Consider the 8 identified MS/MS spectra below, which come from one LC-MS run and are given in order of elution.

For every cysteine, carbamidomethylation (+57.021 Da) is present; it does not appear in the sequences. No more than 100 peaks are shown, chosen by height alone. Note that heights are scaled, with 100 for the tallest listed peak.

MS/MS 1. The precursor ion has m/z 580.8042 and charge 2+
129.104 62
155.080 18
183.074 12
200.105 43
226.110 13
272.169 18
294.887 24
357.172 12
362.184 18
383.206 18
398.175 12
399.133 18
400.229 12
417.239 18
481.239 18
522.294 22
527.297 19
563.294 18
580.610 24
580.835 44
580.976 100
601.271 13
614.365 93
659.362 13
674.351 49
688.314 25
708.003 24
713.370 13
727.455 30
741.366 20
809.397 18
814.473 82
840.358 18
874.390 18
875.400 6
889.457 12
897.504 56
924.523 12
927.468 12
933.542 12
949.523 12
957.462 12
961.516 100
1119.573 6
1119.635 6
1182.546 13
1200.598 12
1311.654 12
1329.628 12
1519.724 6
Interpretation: AQM[Oxidation]SLTIQPR, 90%
Peak identities: 183.07 b2-NH3, 200.11 b2, 272.17 y2, 383.21 y3-NH3, 400.23 y3, 614.37 y5, 727.46 y6, 814.47 y7, 889.46 b8, 961.52 y8

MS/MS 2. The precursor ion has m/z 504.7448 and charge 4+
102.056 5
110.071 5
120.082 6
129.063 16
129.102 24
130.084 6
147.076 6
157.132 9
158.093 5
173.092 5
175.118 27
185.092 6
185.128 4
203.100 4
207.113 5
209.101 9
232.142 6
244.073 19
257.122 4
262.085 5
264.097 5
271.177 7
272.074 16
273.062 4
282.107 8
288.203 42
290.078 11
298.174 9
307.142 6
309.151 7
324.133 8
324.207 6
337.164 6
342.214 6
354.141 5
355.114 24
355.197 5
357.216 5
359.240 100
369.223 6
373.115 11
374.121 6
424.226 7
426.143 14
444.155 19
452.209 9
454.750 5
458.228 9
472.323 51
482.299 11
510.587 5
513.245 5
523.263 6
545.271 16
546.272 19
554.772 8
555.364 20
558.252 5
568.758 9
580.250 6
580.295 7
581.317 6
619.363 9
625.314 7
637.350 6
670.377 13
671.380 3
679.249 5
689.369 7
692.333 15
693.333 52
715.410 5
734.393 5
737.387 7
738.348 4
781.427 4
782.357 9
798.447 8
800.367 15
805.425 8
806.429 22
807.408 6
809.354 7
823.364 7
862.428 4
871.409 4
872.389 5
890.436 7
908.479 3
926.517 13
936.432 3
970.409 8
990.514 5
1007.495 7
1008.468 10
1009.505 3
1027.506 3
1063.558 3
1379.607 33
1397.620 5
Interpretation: ECTALKDAHQQDM[Oxidation]IALR, 99%
Peak identities: 102.06 a1, 110.07 H immonium, 158.09 y1-NH3, 175.12 y1, 262.09 a2, 271.18 y2-NH3, 272.07 b2-H2O, 288.20 y2, 290.08 b2, 337.16 internal AHQ, 342.21 y3-NH3, 357.22 internal LKD, 359.24 y3, 373.12 b3-H2O, 374.12 b3-H2O isotope, 444.16 b4-H2O, 472.32 y4, 555.36 y5-CH4SO, 568.76 b10-H2O++, 619.36 y5, 734.39 y6, 798.45 y7-CH4SO, 800.37 b7-H2O, 862.43 y7, 871.41 b8-H2O, 872.39 b8-NH3, 990.51 y8, 1008.47 b9-H2O, 1063.56 y9-CH4SO, 1379.61 b12-H2O, 1397.62 b12

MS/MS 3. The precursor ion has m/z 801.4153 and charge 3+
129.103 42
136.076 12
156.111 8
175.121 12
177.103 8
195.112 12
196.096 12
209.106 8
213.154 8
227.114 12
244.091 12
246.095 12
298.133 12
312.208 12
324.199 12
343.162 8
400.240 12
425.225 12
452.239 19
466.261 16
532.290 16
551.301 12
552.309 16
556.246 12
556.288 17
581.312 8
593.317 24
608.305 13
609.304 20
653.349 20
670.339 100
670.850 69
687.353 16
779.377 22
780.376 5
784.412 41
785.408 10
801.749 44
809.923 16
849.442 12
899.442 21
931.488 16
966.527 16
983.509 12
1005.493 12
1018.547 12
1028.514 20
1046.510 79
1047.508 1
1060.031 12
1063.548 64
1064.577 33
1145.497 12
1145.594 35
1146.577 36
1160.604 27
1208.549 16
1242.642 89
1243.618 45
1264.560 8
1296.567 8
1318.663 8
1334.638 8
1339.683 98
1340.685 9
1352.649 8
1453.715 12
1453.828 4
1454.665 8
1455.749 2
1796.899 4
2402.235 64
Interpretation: GVKDAHGGKVNPPVFDMTTYLR, 90%
Peak identities: 129.10 a2, 136.08 Y immonium, 175.12 y1, 195.11 internal PP, 209.11 internal AH, 466.26 b10-H2O++, 532.29 b11++, 552.31 y4, 608.31 b6, 653.35 y5, 670.34 y11++, 784.41 y6, 809.92 b16++, 899.44 y7, 1046.51 y8, 1047.51 y8 isotope, 1063.55 b11, 1160.60 b12, 1242.64 y10, 1339.68 y11, 1340.69 y11 isotope, 1453.72 y12, 2402.24 parent

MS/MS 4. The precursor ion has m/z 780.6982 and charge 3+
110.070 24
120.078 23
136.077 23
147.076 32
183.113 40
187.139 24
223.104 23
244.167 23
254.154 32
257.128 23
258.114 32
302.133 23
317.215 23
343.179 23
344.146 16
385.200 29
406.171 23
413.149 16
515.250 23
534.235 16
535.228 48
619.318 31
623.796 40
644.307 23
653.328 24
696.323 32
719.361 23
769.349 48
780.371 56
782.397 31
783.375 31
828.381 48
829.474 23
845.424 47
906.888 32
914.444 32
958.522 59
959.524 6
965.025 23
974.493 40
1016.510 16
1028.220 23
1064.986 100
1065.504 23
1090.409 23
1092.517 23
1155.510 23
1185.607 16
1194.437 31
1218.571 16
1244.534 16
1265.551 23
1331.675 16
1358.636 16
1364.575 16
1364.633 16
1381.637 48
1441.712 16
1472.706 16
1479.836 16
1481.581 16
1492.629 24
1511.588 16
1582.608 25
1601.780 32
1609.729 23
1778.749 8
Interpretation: NPPGFAFVEYEDARDAEDAVK, 90%
Peak identities: 120.08 F immonium, 136.08 Y immonium, 317.22 y3, 974.49 y9, 1064.99 y19++, 1218.57 y11, 1364.58 y12-NH3, 1381.64 y12, 1492.63 y13-H2O, 1609.73 y14

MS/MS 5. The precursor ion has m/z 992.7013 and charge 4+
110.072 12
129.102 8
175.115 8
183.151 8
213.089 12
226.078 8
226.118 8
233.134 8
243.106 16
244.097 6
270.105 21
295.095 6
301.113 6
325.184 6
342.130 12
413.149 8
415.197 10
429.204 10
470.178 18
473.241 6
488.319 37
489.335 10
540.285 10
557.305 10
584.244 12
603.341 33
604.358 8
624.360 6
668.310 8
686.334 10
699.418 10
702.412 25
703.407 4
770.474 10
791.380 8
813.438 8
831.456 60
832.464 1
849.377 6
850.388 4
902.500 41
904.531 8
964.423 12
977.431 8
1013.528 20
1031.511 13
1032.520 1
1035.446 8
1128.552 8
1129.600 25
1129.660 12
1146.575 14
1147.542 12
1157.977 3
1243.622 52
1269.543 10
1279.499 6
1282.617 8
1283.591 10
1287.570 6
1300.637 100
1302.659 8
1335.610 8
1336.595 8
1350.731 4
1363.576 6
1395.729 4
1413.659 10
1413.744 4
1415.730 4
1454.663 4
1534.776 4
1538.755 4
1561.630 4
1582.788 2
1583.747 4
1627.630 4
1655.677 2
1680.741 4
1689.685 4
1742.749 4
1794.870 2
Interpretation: KVDVDEYDENKFVDEEDGGENQLGPDEAEVDSLIR, 90%
Peak identities: 213.09 internal PD, 301.11 internal GEN, 325.18 b3-H2O, 342.13 internal PDE, 488.32 y4, 603.34 y5, 668.31 b11++, 686.33 b6, 702.41 y6, 791.38 b13++, 813.44 y7-H2O, 831.46 y7, 832.46 y7 isotope, 902.50 y8, 964.42 b8, 1013.53 y9-H2O, 1035.45 b17++, 1128.55 y10-H2O, 1146.58 y10, 1243.62 y11, 1269.54 b22-NH3++, 1282.62 y12-H2O, 1283.59 y12-NH3, 1300.64 y12, 1335.61 b11, 1395.73 y13-H2O, 1413.74 y13

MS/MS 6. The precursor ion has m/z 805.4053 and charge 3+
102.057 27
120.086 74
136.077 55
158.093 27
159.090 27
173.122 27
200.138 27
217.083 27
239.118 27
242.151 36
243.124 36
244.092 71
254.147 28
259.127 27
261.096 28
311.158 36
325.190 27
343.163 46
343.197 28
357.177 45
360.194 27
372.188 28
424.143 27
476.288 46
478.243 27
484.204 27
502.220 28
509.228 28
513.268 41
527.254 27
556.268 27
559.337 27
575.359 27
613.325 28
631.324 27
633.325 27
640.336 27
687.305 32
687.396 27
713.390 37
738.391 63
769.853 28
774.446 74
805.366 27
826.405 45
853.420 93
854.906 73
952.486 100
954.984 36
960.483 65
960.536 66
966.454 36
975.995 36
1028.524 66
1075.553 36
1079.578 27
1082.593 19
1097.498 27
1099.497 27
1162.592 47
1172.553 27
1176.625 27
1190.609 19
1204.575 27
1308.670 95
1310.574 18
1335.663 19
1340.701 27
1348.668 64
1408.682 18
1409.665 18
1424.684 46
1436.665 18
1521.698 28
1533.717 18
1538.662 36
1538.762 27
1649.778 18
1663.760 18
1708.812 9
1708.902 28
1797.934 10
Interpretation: AGLTYSLGINDFSDWSKAELAR, 99%
Peak identities: 102.06 E immonium, 136.08 Y immonium, 158.09 y1-NH3, 159.09 W immonium, 242.15 b3, 325.19 b4-H2O, 343.16 internal IND, 343.20 b4, 769.85 y13++, 774.45 y7, 826.41 y14++, 854.91 y15++, 954.98 y17++, 960.54 y8, 1075.55 y9, 1162.59 y10, 1424.68 y12, 1436.67 b14-H2O, 1521.70 y13-NH3, 1708.81 y15

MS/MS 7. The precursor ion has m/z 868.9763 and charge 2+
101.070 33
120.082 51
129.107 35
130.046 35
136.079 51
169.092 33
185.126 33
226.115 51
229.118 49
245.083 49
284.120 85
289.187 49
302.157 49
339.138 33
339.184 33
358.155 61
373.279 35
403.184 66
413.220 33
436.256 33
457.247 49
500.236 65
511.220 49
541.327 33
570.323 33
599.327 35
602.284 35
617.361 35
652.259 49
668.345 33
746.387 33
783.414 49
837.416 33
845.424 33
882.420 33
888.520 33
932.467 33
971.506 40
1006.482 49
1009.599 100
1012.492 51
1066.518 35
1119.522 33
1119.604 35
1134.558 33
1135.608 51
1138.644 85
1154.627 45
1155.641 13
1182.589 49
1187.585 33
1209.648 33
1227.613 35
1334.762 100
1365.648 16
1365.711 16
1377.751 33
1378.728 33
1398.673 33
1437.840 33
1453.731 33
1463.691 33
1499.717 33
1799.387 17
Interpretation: VSDTPVEFVVQYLLK, 90%
Peak identities: 101.07 Q immonium, 120.08 F immonium, 136.08 Y immonium, 284.12 b3-H2O, 373.28 y3, 403.18 b4, 500.24 b5, 1009.60 y8, 1138.64 y9, 1334.76 y11

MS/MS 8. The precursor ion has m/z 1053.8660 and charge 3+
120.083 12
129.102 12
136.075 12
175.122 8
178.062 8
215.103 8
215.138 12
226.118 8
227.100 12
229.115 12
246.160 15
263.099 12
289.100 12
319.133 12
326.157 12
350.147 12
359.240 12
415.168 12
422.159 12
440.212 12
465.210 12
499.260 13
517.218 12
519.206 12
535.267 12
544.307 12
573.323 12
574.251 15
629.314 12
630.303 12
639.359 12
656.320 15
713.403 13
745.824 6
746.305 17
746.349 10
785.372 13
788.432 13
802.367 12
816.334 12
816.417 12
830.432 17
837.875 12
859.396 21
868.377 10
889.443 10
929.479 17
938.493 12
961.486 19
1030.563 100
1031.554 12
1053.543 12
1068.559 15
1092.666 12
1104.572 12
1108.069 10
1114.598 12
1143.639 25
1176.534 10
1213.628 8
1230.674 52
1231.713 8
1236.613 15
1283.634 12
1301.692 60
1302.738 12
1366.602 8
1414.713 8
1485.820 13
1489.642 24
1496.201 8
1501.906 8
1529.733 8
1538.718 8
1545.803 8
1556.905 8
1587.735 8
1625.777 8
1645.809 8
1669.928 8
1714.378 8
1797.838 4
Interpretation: TDICQGALGDCWLLAAIASLTLNEDVLAR, 90%
Peak identities: 175.12 y1, 246.16 y2, 359.24 y3, 573.32 y5, 746.31 b7, 816.42 y7, 859.40 b8, 1030.56 y9, 1143.64 y10, 1213.63 y11-NH3, 1230.67 y11, 1301.69 y12, 1485.82 y14, 1669.93 y16

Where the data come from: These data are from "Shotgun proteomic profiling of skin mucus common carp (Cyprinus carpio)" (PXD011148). Material from Cyprinus carpio was analysed. Sample conditions: material: skin mucus; treatment: Ichthyophthirius multifiliis exposure by cohabitation; time: 9 days post-exposure; group: exposed 9 days. Digestion of the proteins employed trypsin. Recorded on TripleTOF 5600.